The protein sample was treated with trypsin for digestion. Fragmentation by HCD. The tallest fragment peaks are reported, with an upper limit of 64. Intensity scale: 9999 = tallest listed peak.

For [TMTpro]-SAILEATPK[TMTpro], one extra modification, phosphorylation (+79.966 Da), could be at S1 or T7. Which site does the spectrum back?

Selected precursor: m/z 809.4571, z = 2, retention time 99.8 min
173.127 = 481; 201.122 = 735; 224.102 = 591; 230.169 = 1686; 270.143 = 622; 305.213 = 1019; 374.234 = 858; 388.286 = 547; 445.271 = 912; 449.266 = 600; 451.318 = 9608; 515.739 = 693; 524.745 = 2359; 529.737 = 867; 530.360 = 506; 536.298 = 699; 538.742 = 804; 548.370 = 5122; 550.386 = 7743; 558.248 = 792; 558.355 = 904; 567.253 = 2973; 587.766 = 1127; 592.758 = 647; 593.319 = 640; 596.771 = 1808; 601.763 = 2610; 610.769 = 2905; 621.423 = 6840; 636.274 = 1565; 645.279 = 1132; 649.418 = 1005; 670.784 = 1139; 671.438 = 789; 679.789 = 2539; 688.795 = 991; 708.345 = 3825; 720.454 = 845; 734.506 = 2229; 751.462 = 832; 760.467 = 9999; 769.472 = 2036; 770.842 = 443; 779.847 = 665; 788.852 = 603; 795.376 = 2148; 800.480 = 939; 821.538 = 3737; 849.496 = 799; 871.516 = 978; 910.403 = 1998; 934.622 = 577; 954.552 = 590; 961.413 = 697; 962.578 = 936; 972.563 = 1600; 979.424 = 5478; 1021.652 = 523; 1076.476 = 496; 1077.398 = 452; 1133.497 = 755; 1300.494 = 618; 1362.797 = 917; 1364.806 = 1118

Answer: S1 ([TMTpro]-S[Phospho]AILEATPK[TMTpro]). Agreement with y3 at 649.418, y4 at 720.454 and y6 at 962.578 is found for S1 but not for T7.

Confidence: confident, 99%
Fragment assignments: prec-H3PO4²⁺ = 760.467 | y1 = 451.318 | y2 = 548.370 | b7-H3PO4 = 972.563 | cleaved tag = 305.213 | y3 = 649.418 | b6-H3PO4 = 871.516 | b5-H3PO4 = 800.480 | y6 = 962.578 | b2-H3PO4 = 445.271 | b3-H3PO4 = 558.355 | y4 = 720.454 | y5 = 849.496 | b4-H3PO4 = 671.438 | int(ATP) = 270.143 | y2-H2O = 530.360